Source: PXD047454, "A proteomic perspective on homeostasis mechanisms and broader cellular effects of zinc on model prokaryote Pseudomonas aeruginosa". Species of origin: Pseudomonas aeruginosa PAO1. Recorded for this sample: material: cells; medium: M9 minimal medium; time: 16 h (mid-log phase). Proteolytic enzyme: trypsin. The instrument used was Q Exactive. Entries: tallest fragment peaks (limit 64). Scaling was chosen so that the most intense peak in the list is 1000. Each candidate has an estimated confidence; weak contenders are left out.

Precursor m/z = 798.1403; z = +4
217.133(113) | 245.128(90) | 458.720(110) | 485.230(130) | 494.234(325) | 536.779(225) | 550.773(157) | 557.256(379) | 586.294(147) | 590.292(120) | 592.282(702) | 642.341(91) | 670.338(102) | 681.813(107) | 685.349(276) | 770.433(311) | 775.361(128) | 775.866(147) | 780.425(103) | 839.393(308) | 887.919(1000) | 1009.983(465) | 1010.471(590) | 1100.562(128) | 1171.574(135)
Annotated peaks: {"590.292": "y6", "775.361": "y16²⁺", "839.393": "y18²⁺", "887.919": "y19²⁺", "592.282": "y19³⁺", "1009.983": "y21²⁺", "458.720": "b8²⁺", "494.234": "b9²⁺", "1100.562": "b10", "550.773": "b10²⁺", "1171.574": "b11", "586.294": "b11²⁺", "485.230": "b9-H2O²⁺", "217.133": "int. PF-CO", "245.128": "int. PF", "775.866": "y16²⁺ 13C"}
Proposed peptide: VETHNHPTAIAPFPGASTGSGGEIRDEGATGR
Probability: 0.90
Chemical formula: C134H209N43O48; Calculated monoisotopic mass: 3188.5235 Da; Precursor mass error: +2.7 ppm; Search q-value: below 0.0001; Protein: Phosphoribosylformylglycinamidine synthase (purL, Q9HXN2); Location: 291-322; Order not fixed by the main ion series: V1-T8, P12-F13, G15-A16, S17-D26, E27-R32